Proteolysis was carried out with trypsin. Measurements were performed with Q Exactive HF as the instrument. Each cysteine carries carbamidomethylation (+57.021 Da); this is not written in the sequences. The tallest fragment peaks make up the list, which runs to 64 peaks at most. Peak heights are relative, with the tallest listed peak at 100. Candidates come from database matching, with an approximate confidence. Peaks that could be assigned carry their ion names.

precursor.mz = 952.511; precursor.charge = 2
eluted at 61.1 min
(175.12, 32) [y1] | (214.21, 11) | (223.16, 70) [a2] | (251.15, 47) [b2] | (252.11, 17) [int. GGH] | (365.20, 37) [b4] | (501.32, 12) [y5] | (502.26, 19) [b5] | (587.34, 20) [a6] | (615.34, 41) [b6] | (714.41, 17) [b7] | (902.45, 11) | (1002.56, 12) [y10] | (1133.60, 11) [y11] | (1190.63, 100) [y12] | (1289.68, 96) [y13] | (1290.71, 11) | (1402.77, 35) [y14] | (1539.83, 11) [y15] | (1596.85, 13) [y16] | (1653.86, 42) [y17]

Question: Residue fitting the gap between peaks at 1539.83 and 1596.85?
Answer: Difference 57.02, in line with glycine (G) (residue mass 57.02).

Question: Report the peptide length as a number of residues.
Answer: 19 amino acid residues.

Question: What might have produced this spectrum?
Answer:
- HIGGHIVGMSTALEAIAAR - 99%

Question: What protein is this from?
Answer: Purine-nucleoside phosphorylase (NMQ05_06340, A0ACD4BA13, Microbacterium maritypicum), residues 208 to 226; it is shared, with other genes numbering 1.